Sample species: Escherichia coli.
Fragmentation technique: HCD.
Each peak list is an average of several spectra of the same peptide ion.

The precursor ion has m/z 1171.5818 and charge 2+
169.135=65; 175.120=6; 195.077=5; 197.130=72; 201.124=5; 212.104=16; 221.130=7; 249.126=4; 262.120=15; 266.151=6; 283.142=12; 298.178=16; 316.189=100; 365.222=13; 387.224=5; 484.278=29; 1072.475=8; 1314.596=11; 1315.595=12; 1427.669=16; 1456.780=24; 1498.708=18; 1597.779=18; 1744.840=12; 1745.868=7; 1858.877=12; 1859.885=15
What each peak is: [(316.19, "y3 +PVT"), (387.22, "y4 +A"), (484.28, "y5 +P"), (249.13, "b2 +TF"), (1072.48, "b9"), (1314.60, "b11 +NQ"), (1427.67, "b12 +L"), (1498.71, "b13 +A"), (1597.78, "b14 +V"), (1744.84, "b15 +F"), (1858.88, "b16 +N"), (201.12, "y2-H2O"), (298.18, "y3-H2O"), (221.13, "a2"), (169.14, "int PV-CO"), (197.13, "int PV"), (212.10, "int NP"), (262.12, "int FN"), (266.15, "int PAP"), (283.14, "int NPA"), (365.22, "int PAPV"), (1315.60, "b11 iso1"), (1745.87, "b15 iso1"), (1859.89, "b16 iso1")]
ID: TFSDQWGLHNQLAVFNPAPVT
Estimated probability: 99%
Close rivals: none found
Theoretical neutral mass: 2341.1491 Da; Cleavages seen: 10 of 20; Source protein: Galactarate dehydratase (L-threo-forming) (garD, P39829); Protein's organism: Escherichia coli; Stretches of unproven order: T1-F2, S3-H9, N10-Q11, P19-T21